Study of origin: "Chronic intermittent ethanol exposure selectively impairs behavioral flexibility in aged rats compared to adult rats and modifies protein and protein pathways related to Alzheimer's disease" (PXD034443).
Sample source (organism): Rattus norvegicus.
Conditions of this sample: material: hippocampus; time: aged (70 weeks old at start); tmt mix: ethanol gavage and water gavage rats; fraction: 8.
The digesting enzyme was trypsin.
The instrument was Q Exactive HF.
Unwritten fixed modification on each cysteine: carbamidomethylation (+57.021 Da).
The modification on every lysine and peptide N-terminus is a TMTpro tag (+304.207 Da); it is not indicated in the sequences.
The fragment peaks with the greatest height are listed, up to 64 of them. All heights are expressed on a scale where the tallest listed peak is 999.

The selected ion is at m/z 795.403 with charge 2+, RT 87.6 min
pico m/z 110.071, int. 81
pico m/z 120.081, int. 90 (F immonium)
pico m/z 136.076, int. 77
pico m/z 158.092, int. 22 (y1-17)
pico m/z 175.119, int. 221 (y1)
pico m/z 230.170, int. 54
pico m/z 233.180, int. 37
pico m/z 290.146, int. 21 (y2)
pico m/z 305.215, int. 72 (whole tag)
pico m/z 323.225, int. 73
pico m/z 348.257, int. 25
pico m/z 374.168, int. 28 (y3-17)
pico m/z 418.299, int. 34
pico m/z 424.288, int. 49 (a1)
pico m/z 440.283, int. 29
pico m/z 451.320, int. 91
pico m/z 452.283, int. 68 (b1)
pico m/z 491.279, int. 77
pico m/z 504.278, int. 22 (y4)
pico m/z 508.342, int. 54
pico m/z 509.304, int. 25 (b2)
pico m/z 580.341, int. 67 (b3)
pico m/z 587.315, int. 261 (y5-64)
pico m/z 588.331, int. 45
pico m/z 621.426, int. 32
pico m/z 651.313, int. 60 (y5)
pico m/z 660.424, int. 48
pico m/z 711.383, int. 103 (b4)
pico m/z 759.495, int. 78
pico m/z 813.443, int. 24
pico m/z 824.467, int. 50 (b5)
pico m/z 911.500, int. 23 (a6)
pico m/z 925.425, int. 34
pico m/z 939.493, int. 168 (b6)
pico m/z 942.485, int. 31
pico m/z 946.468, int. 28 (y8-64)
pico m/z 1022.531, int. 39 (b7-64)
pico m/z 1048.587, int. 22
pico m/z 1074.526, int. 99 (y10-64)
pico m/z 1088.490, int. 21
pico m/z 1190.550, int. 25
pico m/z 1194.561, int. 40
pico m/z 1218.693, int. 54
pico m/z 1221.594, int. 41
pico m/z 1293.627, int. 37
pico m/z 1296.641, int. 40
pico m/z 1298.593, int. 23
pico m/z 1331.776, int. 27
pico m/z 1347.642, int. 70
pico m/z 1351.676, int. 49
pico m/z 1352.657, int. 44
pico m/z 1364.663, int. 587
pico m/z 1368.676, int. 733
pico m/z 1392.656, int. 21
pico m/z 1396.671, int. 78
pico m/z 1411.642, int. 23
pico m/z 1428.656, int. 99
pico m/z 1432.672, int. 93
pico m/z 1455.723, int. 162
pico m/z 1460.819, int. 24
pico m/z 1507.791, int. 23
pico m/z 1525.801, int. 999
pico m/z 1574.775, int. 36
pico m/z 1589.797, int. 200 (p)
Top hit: FGAMLDM(+15.99)LTDR
Posterior probability: 99%
Other possibilities: none
PTMs: oxidation on M7 | Molecular formula: C62[13C]7H113N15[15N]2O21S2 | Protein match: CDP-diacylglycerol--inositol 3-phosphatidyltransferase (Cdipt, P70500) | Residues: 63-73 | Taxon: Rattus norvegicus | Order taken from the database: L8-T9